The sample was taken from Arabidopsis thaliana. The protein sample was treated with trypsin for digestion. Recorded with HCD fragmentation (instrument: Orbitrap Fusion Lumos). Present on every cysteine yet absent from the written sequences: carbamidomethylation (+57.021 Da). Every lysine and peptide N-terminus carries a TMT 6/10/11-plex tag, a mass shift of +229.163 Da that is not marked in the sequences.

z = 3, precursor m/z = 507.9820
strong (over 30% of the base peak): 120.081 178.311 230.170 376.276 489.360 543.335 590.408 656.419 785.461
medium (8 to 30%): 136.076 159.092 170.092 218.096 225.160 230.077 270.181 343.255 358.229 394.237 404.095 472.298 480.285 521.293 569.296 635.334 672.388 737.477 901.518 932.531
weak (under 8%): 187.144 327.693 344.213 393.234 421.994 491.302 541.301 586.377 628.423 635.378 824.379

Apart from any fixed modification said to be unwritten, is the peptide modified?
No, nothing to report.

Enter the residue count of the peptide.
9 residues.

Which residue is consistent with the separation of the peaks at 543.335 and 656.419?
The separation is 113.084, consistent with leucine or isoleucine (L/I) at residue mass 113.084.

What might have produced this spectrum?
{"IEAIEFTIK": "very strong, 99%"}

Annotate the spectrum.
120.08	Imm-F
230.17	whole tag
343.26	b_1
376.28	y_1
472.30	b_2
489.36	y_2
543.34	b_3
590.41	y_3
628.42	a_4
656.42	b_4
737.48	y_4
785.46	b_5
932.53	b_6

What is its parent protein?
Pyruvate, phosphate dikinase regulatory protein 2 (RP2, Q9MAC9), residues 215 to 223; it is shared, with other genes numbering 6.